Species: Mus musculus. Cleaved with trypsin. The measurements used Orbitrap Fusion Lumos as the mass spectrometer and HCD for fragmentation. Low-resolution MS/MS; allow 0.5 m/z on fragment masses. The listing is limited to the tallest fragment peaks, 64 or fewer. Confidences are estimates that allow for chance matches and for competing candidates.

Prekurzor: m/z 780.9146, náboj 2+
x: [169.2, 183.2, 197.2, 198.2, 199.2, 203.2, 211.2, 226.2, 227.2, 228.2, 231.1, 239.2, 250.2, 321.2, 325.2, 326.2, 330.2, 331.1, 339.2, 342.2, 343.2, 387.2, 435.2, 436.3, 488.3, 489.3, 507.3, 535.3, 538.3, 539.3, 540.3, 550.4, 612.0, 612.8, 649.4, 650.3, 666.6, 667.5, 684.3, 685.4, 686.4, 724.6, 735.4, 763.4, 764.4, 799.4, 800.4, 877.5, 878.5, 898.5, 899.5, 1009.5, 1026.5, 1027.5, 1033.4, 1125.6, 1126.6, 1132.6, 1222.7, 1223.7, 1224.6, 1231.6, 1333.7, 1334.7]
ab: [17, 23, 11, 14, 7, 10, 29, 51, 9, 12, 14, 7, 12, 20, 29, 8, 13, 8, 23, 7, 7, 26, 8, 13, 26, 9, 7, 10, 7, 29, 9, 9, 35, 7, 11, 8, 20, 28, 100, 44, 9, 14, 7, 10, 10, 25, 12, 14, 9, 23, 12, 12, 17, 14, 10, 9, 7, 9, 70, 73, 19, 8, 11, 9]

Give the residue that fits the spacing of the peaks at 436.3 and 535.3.
For a gap of 99.0, the match is valine (V), with residue mass 99.1.

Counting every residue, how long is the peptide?
Peptide length = 14 residues.

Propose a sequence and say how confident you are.
LPQPVQVDPVTHCK
Match confidence: 99%
Other possibilities: none found

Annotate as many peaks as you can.
m/z 684.3: y6
m/z 1222.7: y11
m/z 685.4: y6 13C
m/z 612.0: y11²⁺
m/z 211.2: b2
m/z 387.2: y3
m/z 488.3: y4
m/z 799.4: y7
m/z 183.2: a2
m/z 339.2: b3
m/z 898.5: y8
m/z 321.2: b3-H2O
m/z 1026.5: y9
m/z 877.5: b8
m/z 724.6: y13²⁺
m/z 1027.5: y9 13C
m/z 436.3: b4
m/z 899.5: y8 13C
m/z 800.4: y7 13C
m/z 1009.5: y9-NH3
m/z 250.2: y2
m/z 1333.7: y12-NH3
m/z 535.3: b5
m/z 489.3: y4 13C
m/z 1125.6: y10
m/z 1334.7: y12-NH3 13C
m/z 878.5: b8 13C
m/z 1126.6: y10 13C
m/z 507.3: a5

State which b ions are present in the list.
b2, b3, b4, b5 and b8.

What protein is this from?
Integrin beta-1 (Itgb1, P09055), residues 679 to 692.